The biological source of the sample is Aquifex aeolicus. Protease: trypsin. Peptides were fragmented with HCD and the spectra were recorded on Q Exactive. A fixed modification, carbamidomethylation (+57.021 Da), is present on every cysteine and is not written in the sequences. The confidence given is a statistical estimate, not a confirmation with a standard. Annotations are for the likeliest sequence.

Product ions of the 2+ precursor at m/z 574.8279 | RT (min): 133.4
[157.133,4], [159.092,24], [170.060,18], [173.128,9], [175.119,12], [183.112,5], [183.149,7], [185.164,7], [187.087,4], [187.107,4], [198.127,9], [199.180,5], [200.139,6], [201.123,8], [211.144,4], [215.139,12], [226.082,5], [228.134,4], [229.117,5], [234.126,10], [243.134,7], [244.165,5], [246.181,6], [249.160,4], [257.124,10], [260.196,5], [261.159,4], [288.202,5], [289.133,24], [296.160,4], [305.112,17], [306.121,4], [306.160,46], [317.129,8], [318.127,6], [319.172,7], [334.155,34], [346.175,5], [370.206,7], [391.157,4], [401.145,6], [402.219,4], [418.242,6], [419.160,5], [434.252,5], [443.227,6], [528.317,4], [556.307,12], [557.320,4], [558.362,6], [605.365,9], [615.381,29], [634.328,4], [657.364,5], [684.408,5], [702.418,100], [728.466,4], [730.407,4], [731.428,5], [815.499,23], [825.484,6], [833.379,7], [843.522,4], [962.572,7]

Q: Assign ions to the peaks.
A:
| m/z | ion |
|---|---|
| 260.196 | y2 +IK |
| 605.365 | y5 +PTF |
| 702.418 | y6 +P |
| 815.499 | y7 +I |
| 962.572 | y8 +F |
| 334.155 | b2 +WF |
| 684.408 | y6-18 |
| 306.160 | a2 |
| 296.160 | int. PPT |
| 346.175 | int. PTF |
| 443.227 | int. PPTF |
| 159.092 | imm(W) |

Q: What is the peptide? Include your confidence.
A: WFIPPTFIK
Estimated confidence: 0.99
Runners-up: nothing close

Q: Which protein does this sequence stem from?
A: Hydrogenase large subunit (mbhL2, O67092), residues 296 to 304.

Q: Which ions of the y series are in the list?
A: y2, y5, y6, y7 and y8.

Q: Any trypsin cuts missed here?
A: Missed sites: 0.